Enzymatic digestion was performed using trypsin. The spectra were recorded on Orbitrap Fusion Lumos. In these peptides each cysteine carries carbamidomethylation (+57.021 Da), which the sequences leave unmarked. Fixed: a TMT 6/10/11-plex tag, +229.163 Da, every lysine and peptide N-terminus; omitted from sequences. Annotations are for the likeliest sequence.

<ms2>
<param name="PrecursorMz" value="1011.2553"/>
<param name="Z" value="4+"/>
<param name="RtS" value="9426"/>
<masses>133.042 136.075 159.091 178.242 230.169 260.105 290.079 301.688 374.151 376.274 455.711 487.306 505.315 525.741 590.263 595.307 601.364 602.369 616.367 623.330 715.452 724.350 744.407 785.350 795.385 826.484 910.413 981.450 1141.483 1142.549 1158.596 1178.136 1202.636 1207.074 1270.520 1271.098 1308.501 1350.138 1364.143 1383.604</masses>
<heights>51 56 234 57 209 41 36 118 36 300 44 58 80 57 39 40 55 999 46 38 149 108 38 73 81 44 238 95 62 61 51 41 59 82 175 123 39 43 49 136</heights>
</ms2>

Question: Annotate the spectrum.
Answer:
y1 +K	376.274
y2 +E	505.315
y3 +P	602.369
y3^2	301.688
y4 +I	715.452
y8	1202.636
b3 +MFS	595.307
b4 +E	724.350
b5 +A	795.385
b6 +D	910.413
b7 +A	981.450
b8 +C	1141.483
b9 +E	1270.520
b10 +L	1383.604
b15^2	1142.549
b16^2 +E	1207.074
b17^2 +Q	1271.098
b18^2 +W	1364.143
y2-18	487.306
y5-17	826.484
int MQ	260.105
int CE	290.079
int EKEQ	744.407
imm. C(cam)	133.042
imm. W	159.091
intact tag	230.169

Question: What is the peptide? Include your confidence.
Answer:
  MFSEADACELWIDEKEQWLNNMQIPEK [0.99]

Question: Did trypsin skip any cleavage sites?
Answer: Count: 1. Location: after K15.